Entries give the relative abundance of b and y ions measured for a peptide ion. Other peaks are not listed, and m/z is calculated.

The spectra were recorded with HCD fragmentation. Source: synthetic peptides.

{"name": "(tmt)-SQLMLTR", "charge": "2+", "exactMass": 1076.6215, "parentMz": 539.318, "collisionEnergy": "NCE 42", "peaks": [[175.119, 96, "y_1"], [276.167, 10, "y_2"], [317.202, 17, "b_1"], [389.251, 8, "y_3"], [445.261, 71, "b_2"], [520.291, 10, "y_4"], [558.345, 100, "b_3"], [633.375, 9, "y_5"], [689.385, 68, "b_4"], [761.434, 7, "y_6"], [802.469, 14, "b_5"]]}

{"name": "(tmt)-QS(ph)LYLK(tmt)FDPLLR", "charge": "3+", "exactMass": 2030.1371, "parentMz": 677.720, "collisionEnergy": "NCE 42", "peaks": [[120.081, 2, "F immonium"], [175.119, 29, "y_1"], [288.203, 2, "y_2"], [358.229, 11, "b_1"], [498.340, 100, "y_4"], [559.350, 1, "y_7^2"], [636.362, 1, "b_6^2"], [753.966, 1, "y_10^2"], [767.410, 4, "b_8^2"]]}

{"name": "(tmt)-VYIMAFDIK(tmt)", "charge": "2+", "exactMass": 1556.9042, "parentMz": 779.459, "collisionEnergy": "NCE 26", "peaks": [[329.239, 61, "b_1"], [376.276, 29, "y_1"], [489.360, 100, "y_2"], [492.302, 34, "b_2"], [604.387, 17, "y_3"], [605.386, 40, "b_3"], [736.427, 26, "b_4"], [751.455, 24, "y_4"], [807.464, 22, "b_5"], [822.492, 25, "y_5"], [953.533, 34, "y_6"], [954.532, 25, "b_6"], [1066.617, 15, "y_7"], [1069.559, 58, "b_7"], [1182.643, 10, "b_8"], [1229.680, 34, "y_8"]]}

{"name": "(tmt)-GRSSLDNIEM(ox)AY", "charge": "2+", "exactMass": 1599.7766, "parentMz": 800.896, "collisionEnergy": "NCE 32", "peaks": [[182.081, 11, "y_1"], [253.118, 8, "y_2"], [400.154, 5, "y_3"], [423.238, 51, "b_6^2"], [443.293, 2, "b_2"], [480.259, 27, "b_7^2"], [529.196, 1, "y_4"], [536.801, 16, "b_8^2"], [601.322, 100, "b_9^2"], [617.357, 1, "b_4"], [674.840, 36, "b_10^2"], [710.359, 12, "b_11^2"], [730.441, 2, "b_5"], [845.468, 25, "b_6"], [959.511, 17, "b_7"], [1072.595, 7, "b_8"], [1201.637, 17, "b_9"]]}

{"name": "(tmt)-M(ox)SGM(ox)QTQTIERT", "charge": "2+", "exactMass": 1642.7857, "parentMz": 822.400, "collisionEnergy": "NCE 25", "peaks": [[276.167, 100, "y_2"], [377.206, 78, "b_1"], [405.209, 28, "y_3"], [464.238, 25, "b_2"], [518.293, 11, "y_4"], [619.341, 18, "y_5"], [668.294, 12, "b_4"], [747.400, 28, "y_6"], [762.871, 90, "b_11^2"], [848.447, 12, "y_7"], [976.506, 16, "y_8"], [1025.459, 15, "b_7"], [1180.563, 18, "y_10"], [1239.591, 12, "b_9"], [1267.595, 30, "y_11"], [1368.634, 17, "b_10"]]}

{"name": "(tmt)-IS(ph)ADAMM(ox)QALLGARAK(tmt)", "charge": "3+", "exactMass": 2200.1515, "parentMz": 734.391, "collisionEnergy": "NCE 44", "peaks": [[302.211, 4, "y_3^2"], [337.729, 4, "y_4^2"], [343.254, 100, "b_1"], [366.240, 13, "y_5^2"], [376.276, 76, "y_1"], [422.782, 12, "y_6^2"], [447.313, 47, "y_2"], [479.324, 10, "y_7^2"], [514.843, 8, "y_8^2"], [578.872, 20, "y_9^2"], [652.390, 18, "y_10^2"], [696.317, 13, "b_4"], [731.473, 32, "y_5"], [753.428, 5, "y_12^2"], [767.354, 21, "b_5"], [844.557, 25, "y_6"], [898.394, 14, "b_6"], [957.641, 19, "y_7"], [1028.678, 17, "y_8"], [1156.736, 10, "y_9"]]}

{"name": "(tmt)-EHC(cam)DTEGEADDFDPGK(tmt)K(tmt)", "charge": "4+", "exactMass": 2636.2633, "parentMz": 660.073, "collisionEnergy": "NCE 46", "peaks": [[248.639, 22, "b_2^2"], [328.655, 15, "b_3^2"], [359.213, 85, "b_1"], [376.276, 23, "y_1"], [386.168, 61, "b_4^2"], [395.781, 7, "y_3^2"], [436.692, 9, "b_5^2"], [444.308, 100, "y_4^2"], [496.272, 89, "b_2"], [501.213, 3, "b_6^2"], [501.821, 3, "y_5^2"], [529.724, 4, "b_7^2"], [575.355, 6, "y_6^2"], [632.869, 2, "y_7^2"], [656.302, 7, "b_3"], [725.901, 2, "y_9^2"], [771.329, 22, "b_4"], [790.555, 3, "y_3"], [872.377, 2, "b_5"], [887.608, 12, "y_4"], [1001.420, 2, "b_6"], [1058.441, 2, "b_7"]]}

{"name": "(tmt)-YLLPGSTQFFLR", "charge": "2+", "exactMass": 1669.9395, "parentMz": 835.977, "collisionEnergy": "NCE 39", "peaks": [[175.119, 32, "y_1"], [288.203, 5, "y_2"], [393.234, 100, "b_1"], [435.271, 5, "y_3"], [506.318, 98, "b_2"], [526.780, 1, "y_9^2"], [582.340, 4, "y_4"], [619.402, 64, "b_3"], [710.398, 2, "y_5"], [773.476, 4, "b_5"], [811.446, 2, "y_6"], [860.508, 4, "b_6"], [898.478, 2, "y_7"], [955.500, 5, "y_8"], [961.556, 4, "b_7"], [1052.552, 57, "y_9"], [1089.614, 5, "b_8"], [1165.636, 14, "y_10"], [1236.683, 2, "b_9"], [1278.720, 13, "y_11"], [1383.751, 1, "b_10"], [1496.835, 3, "b_11"]]}

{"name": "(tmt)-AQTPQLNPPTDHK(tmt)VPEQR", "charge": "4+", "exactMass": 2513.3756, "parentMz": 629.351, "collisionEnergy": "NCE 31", "peaks": [[175.119, 2, "y_1"], [303.178, 3, "y_2"], [429.266, 3, "b_2"], [479.267, 1, "y_10^3"], [511.618, 18, "y_11^3"], [529.273, 3, "y_4"], [530.314, 19, "b_3"], [549.632, 2, "y_12^3"], [561.833, 8, "y_7^2"], [619.346, 1, "y_8^2"], [628.341, 2, "y_5"], [630.013, 100, "y_14^3"], [662.711, 1, "b_14^3"], [669.870, 2, "y_9^2"], [718.396, 16, "y_10^2"], [755.425, 20, "b_5"], [766.923, 44, "y_11^2"], [823.944, 14, "y_12^2"], [868.509, 5, "b_6"], [880.486, 5, "y_13^2"], [982.552, 7, "b_7"], [1122.658, 1, "y_7"]]}

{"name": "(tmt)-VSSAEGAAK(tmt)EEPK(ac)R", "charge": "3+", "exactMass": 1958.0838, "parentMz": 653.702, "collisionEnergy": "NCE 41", "peaks": [[175.119, 88, "y_1"], [329.239, 57, "b_1"], [345.224, 4, "y_2"], [416.271, 20, "b_2"], [442.277, 100, "y_3"], [503.303, 20, "b_3"], [529.314, 4, "y_6^2"], [564.832, 4, "y_7^2"], [571.320, 27, "y_4"], [574.340, 24, "b_4"], [600.351, 3, "y_8^2"], [628.862, 19, "y_9^2"], [630.372, 18, "b_9^2"], [693.383, 3, "y_10^2"], [694.893, 20, "b_10^2"], [700.362, 10, "y_5"], [703.382, 18, "b_5"], [728.901, 3, "y_11^2"], [759.414, 19, "b_11^2"], [760.404, 32, "b_6"], [772.418, 5, "y_12^2"], [807.941, 5, "b_12^2"], [815.934, 14, "y_13^2"], [831.441, 11, "b_7"], [892.993, 10, "b_13^2"], [902.478, 70, "b_8"], [1057.620, 2, "y_6"], [1128.657, 3, "y_7"], [1256.716, 4, "y_9"]]}

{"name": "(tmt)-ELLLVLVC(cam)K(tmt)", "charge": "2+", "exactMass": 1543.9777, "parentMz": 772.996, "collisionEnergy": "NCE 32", "peaks": [[359.213, 51, "b_1"], [376.276, 36, "y_1"], [472.297, 55, "b_2"], [536.306, 66, "y_2"], [585.381, 87, "b_3"], [635.375, 59, "y_3"], [698.465, 100, "b_4"], [748.459, 96, "y_4"], [797.533, 88, "b_5"], [847.527, 74, "y_5"], [910.617, 55, "b_6"], [960.611, 58, "y_6"], [1009.686, 32, "b_7"], [1073.695, 40, "y_7"], [1169.717, 7, "b_8"], [1186.779, 27, "y_8"]]}